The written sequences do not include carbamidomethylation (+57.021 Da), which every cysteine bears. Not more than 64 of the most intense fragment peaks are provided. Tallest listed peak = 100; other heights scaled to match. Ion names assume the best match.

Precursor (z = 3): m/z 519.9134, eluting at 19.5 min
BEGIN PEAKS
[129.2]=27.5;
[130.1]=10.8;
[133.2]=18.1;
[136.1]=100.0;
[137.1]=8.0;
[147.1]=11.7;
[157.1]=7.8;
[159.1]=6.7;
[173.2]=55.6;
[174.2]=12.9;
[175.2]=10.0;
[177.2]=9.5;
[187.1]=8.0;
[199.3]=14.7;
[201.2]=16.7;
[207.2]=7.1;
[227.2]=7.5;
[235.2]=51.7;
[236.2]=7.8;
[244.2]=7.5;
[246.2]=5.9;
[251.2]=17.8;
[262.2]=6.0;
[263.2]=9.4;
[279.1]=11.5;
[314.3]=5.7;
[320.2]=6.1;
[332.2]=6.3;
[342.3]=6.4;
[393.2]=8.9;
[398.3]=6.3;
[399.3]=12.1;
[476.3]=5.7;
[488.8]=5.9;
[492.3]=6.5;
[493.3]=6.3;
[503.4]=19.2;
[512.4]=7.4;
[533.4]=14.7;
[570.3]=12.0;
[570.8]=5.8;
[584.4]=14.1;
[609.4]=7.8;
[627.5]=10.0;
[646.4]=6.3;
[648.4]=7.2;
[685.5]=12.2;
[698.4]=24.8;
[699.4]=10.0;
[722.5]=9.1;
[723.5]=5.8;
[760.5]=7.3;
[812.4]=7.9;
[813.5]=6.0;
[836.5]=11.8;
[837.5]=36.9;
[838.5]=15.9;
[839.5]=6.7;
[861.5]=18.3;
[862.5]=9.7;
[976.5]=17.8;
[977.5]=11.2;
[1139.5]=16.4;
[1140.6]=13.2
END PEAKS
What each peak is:
129.2: y1-H2O
136.1: Imm-Y
147.1: y1
235.2: a2
244.2: y2-H2O
262.2: y2
263.2: b2
320.2: b3
399.3: y3
488.8: y8++
512.4: y4
570.3: y9++
648.4: y11++
698.4: y6
699.4: y6 iso1
861.5: y7
862.5: y7 iso1
976.5: y8
977.5: y8 iso1
1139.5: y9
1140.6: y9 iso1
Best match: YVGVYDYGELHDK
Assignment confidence: very strong, 99%
Modified residues: none; Elemental formula: C72H100N16O23; Monoisotopic mass: 1556.7147 Da; Error: +2.3 ppm; Share of listed intensity explained: 44%; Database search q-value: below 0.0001; Protein's organism: Nitrosopumilus maritimus; Neutral mass: 1556.718 Da; Order not fixed by the main ion series: Y1-V2, G8-E9

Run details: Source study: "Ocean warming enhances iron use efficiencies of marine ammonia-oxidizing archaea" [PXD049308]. The material is from Nitrosopumilus maritimus SCM1. Recorded for this sample: strain: SCM1; material: whole cells; medium: trace metal clean medium with 1 mM ammonia. Cleavage enzyme: trypsin. MS instrument: Orbitrap Fusion. The fragment scans are low resolution (about ±0.5 m/z).